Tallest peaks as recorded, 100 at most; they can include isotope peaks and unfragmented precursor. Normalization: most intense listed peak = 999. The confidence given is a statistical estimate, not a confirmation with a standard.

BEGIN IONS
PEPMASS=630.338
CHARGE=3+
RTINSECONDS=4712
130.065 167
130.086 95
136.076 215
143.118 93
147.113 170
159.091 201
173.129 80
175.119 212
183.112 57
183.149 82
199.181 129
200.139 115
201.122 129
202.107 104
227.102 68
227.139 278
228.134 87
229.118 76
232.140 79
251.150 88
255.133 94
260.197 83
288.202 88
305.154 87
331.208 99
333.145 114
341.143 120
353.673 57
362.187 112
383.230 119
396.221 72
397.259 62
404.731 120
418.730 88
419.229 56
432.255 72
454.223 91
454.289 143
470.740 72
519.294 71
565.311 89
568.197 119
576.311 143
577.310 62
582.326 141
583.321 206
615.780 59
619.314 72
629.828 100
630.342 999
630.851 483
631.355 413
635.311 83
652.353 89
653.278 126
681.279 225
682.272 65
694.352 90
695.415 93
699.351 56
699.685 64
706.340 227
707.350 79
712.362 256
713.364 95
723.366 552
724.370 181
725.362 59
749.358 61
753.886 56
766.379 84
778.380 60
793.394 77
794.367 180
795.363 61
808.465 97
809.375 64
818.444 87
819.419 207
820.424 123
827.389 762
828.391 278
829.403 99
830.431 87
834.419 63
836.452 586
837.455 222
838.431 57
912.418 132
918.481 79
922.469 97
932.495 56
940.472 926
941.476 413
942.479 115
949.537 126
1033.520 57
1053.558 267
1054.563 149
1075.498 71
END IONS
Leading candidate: [Delta:H(2)C(2)]-DLKPENILLDEEGHIK
Confidence in the match: 0.85
Runners-up: anything else [0.15]
Modified residues: an acetaldehyde adduct on the N-terminus
Share of listed intensity explained: 60%
Bonds covered: 11 of 15
Measured neutral mass: 1887.992 Da
Interpreted peaks: 130.086 y1-NH3+; 147.113 y1+; 183.112 b3-H2O++; 200.139 int(NI-CO); 201.122 int(LD-CO); 227.102 int(PE); 227.139 a2+; 228.134 int(NI); 229.118 int(LD); 251.150 int(HI); 255.133 b2+; 260.197 y2+; 341.143 int(PEN); 353.673 b6-NH3++; 362.187 b6++; 383.230 b3+; 397.259 y3+; 418.730 b7++; 419.229 b7++ iso1; 470.740 y8++; 565.311 y5-H2O+; 583.321 y5+; 630.342 precursor+++; 694.352 y6-H2O+; 706.340 b6-NH3+; 707.350 b6-NH3+ iso1; 712.362 y6+; 713.364 y6+ iso1; 723.366 b6+; 724.370 b6+ iso1; 809.375 y7-H2O+; 818.444 b7-H2O+; 819.419 b7-NH3+; 820.424 b7-NH3+ iso1; 827.389 y7+; 828.391 y7+ iso1; 836.452 b7+; 837.455 b7+ iso1; 922.469 y8-H2O+; 940.472 y8+; 941.476 y8+ iso1; 942.479 y8+ iso2; 949.537 b8+; 1053.558 y9+; 1054.563 y9+ iso1

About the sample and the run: The sample originates from Mus musculus. Recorded for this sample: strain: C57BL/6; material: jejunum enterocytes. Proteins were digested with trypsin. MS2 fragmentation method: HCD.